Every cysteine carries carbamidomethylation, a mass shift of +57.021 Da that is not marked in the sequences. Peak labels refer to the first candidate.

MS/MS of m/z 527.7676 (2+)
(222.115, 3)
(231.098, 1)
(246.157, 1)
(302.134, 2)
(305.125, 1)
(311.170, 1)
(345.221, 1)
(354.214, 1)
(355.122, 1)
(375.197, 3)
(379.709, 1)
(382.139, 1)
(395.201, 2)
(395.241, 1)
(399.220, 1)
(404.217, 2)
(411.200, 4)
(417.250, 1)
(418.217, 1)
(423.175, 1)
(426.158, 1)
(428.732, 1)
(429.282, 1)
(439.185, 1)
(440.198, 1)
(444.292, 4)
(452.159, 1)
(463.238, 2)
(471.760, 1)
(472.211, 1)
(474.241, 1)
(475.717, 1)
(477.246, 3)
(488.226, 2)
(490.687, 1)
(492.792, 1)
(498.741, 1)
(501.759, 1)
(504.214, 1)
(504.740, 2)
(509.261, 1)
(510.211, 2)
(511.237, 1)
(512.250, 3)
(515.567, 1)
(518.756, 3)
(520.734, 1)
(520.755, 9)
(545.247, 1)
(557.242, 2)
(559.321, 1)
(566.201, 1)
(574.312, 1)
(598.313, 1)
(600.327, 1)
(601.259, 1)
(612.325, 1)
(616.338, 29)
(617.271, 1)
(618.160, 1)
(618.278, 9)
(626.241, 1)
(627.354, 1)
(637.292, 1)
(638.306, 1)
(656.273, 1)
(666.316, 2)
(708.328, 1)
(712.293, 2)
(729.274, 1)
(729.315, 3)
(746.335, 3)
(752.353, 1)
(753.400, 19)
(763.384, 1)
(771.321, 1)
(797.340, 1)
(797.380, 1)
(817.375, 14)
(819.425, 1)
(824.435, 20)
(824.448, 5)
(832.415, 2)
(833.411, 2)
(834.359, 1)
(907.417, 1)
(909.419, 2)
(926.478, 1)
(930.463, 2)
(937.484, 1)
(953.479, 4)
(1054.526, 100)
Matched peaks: y(2) 246.16; y(3) 345.22; y(4) 444.29; y(5) 559.32; y(6) 616.34; y(7) 753.40; y(8) 824.44; y(9) 953.48; y(9)^2+ 477.25; b(2) 231.10; b(3) 302.13; b(4) 439.19; a(4) 411.20; prec-H2O^2+ 518.76; prec 1054.53
Leading candidate: TEAHGDVVAR - 99%
Modifications: none
Share of listed intensity explained: 58%
Backbone bonds with an ion: 8 of 9
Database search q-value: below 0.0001
Protein match: RNA cytidine acetyltransferase (KRE33, P53914)
Location: 174-183
Measured neutral mass: 1053.521 Da
Stretches of unproven order: A9-R10

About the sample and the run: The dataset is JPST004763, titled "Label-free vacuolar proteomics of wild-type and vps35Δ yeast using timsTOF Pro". Species: Saccharomyces cerevisiae. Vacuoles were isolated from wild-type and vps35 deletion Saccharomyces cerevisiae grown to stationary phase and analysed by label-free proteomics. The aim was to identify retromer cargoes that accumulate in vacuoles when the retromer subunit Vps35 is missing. Sample conditions: strain: BY4741; material: isolated vacuoles; genotype: vps35 deletion; time: stationary phase. Digested with trypsin. Acquisition instrument: timsTOF Pro.